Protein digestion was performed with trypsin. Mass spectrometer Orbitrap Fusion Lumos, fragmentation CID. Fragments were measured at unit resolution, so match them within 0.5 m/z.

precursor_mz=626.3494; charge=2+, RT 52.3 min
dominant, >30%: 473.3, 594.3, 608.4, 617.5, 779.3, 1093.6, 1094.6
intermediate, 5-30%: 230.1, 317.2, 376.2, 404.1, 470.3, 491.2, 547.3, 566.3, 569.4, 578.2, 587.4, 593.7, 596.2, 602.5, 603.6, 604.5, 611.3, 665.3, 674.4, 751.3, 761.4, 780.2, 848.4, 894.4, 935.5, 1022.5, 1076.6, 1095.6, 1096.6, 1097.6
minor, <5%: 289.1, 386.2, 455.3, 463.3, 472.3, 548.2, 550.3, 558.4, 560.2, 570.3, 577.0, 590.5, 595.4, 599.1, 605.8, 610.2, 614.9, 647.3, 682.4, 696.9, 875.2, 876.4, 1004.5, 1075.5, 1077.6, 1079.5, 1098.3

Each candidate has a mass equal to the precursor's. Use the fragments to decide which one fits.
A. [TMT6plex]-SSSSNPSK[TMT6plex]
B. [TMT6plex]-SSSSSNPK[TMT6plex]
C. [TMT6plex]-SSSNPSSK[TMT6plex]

B
b and y ions matched: 12 for A, 14 for B and 12 for C.

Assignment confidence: secure
Peak annotations: 289.1 a1, 317.2 b1, 376.2 y1 or a2, 386.2 b2-H2O, 404.1 b2, 455.3 y2-H2O, 463.3 a3, 473.3 y2, 491.2 b3, 550.3 a4, 560.2 b4-H2O, 578.2 b4, 587.4 y3, 617.5 prec-H2O 2+, 647.3 b5-H2O, 665.3 b5, 674.4 y4, 751.3 a6, 761.4 y5, 779.3 b6, 780.2 b6 M+1, 848.4 y6, 876.4 b7, 935.5 y7